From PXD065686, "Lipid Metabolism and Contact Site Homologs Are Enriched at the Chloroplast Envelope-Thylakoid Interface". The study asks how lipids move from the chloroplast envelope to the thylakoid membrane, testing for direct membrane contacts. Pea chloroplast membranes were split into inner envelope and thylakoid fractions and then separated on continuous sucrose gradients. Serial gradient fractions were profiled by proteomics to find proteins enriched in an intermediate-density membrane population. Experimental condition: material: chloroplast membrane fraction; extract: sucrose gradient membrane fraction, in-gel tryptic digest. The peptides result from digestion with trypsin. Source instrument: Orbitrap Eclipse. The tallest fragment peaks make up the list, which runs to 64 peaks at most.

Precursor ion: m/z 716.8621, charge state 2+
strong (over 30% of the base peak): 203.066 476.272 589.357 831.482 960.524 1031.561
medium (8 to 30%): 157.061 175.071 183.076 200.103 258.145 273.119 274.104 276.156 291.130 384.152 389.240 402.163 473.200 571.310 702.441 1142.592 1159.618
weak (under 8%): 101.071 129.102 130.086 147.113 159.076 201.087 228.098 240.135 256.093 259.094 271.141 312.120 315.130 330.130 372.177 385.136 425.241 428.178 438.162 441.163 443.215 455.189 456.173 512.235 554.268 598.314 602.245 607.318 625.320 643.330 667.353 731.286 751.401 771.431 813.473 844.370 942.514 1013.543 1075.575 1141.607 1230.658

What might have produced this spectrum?
SDAQAEEIISIEK
Assignment confidence: almost certain

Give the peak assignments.
147.113: y1
276.156: y2
389.240: y3
476.272: y4
589.357: y5
702.441: y6
831.482: y7
960.524: y8
1031.561: y9
1159.618: y10
1230.658: y11
203.066: b2
274.104: b3
402.163: b4
473.200: b5
602.245: b6
731.286: b7
844.370: b8
129.102: y1-18
130.086: y1-17
258.145: y2-18
813.473: y7-18
942.514: y8-18
1141.607: y10-18
1142.592: y10-17
571.310: y10-18^2
607.318: y11-17^2
256.093: b3-18
384.152: b4-18
385.136: b4-17
455.189: b5-18
456.173: b5-17
175.071: a2
183.076: internal AE-18
200.103: internal AQ
201.087: internal AE
259.094: internal EE
271.141: internal AQA
312.120: internal AEE-18
315.130: internal DAQ
330.130: internal AEE
372.177: internal EEI
443.215: internal AEEI
101.071: imm. Q

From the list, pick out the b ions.
b2, b3, b4, b5, b6, b7 and b8.

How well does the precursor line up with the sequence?
m/z calculated: 716.8619. Resulting error: +0.2 ppm.